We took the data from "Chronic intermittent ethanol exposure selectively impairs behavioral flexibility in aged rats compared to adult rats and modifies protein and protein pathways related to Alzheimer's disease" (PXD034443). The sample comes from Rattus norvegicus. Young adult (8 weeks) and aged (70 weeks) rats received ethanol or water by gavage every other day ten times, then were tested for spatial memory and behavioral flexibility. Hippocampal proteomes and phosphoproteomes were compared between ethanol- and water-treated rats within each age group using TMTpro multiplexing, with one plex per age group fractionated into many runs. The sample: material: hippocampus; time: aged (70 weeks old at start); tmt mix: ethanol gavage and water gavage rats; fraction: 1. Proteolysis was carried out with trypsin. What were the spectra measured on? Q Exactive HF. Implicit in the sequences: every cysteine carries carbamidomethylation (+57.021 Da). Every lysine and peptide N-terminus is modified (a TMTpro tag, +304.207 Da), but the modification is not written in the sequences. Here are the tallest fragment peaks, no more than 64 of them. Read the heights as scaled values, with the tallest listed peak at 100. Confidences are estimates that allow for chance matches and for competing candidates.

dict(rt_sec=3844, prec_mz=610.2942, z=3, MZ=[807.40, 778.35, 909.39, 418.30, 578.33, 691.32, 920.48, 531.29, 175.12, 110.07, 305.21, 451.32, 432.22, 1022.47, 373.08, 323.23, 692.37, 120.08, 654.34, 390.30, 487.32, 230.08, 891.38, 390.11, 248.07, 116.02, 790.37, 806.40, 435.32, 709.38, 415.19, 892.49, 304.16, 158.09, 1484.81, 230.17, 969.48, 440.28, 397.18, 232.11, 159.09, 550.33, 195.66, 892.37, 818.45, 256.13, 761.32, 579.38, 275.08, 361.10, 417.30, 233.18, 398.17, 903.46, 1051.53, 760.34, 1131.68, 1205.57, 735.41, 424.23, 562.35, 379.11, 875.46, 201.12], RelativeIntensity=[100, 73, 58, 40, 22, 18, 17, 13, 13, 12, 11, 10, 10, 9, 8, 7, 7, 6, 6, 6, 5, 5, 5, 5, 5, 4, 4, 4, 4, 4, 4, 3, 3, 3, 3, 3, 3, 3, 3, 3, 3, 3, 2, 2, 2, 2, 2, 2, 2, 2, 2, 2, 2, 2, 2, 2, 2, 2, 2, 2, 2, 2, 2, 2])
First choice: LCNDLMSCVQER
P(correct): 0.99
PTMs: only the fixed ones; Molecular formula: C67[13C]7H126N20[15N]2O25S3; Precursor mass error: +0.3 ppm; Explained intensity: 79%; Backbone bonds with an ion: 11 of 11; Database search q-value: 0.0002; Protein: Protein kinase C and casein kinase substrate in neurons protein 1 (Pacsin1, Q9Z0W5); Location: 35-46; Residues the ladder does not order: none
Marked peaks:
158.09 → y1-NH3
175.12 → y1
230.08 → int(ND)
248.07 → int(SC)
275.08 → int(CN)
304.16 → y2
305.21 → tag ion
361.10 → int(MSC-H2O)
379.11 → int(MSC)
390.11 → int(CND)
390.30 → a1
415.19 → y3-NH3
418.30 → b1
432.22 → y3
531.29 → y4
550.33 → a2
578.33 → b2
691.32 → y5
692.37 → b3
760.34 → y6-H2O
761.32 → y6-NH3
778.35 → y6
790.37 → b4-NH3
807.40 → b4
891.38 → y7-H2O
892.37 → y7-NH3
892.49 → a5
903.46 → b5-NH3
909.39 → y7
920.48 → b5
1022.47 → y8
1051.53 → b6